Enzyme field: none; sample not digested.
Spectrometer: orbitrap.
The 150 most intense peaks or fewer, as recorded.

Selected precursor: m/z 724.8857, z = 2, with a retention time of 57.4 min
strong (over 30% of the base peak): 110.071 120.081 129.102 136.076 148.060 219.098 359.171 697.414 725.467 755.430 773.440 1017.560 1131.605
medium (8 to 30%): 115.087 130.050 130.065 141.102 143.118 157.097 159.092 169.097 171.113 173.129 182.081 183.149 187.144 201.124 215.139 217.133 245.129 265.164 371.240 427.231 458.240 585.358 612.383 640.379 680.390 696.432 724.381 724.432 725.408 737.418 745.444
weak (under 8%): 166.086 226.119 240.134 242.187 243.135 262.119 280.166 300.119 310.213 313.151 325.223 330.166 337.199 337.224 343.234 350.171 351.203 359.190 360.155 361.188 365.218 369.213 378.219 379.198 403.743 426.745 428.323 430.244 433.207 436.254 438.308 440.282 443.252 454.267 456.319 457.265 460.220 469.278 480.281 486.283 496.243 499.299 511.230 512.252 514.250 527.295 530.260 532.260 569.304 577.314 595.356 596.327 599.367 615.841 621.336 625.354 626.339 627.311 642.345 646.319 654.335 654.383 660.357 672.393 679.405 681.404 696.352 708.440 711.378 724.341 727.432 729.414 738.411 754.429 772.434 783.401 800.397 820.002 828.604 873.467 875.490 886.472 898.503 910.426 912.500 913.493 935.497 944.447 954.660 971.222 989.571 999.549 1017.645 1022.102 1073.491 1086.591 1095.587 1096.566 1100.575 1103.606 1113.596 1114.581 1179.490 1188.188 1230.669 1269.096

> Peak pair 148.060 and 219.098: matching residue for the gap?
The gap is 71.038, which matches alanine (A), residue mass 71.037.

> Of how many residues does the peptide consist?
It has 13 residues.

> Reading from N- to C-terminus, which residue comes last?
That is glutamate (E).

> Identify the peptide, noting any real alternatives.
{"KLTIESTPFNVAE": "very high"}

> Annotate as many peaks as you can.
148.06: y1, 219.10: y2, 242.19: b2, 343.23: b3, 456.32: b4, 585.36: b5, 672.39: b6, 773.44: b7, 1017.56: b9, 1131.61: b10, 1230.67: b11, 615.84: b11^2, 130.05: y1-H2O, 325.22: b3-H2O, 438.31: b4-H2O, 654.38: b6-H2O, 755.43: b7-H2O, 378.22: b7-H2O^2, 426.75: b8-H2O^2, 999.55: b9-H2O, 1113.60: b10-H2O, 1114.58: b10-NH3, 428.32: a4, 745.44: a7, 989.57: a9, 1103.61: a10, 330.17: int. IES, 359.17: int. PFN, 361.19: int. FNV, 433.21: int. STPF, 457.27: int. LTIE, 458.24: int. PFNV, 460.22: int. TPFN, 120.08: imm. F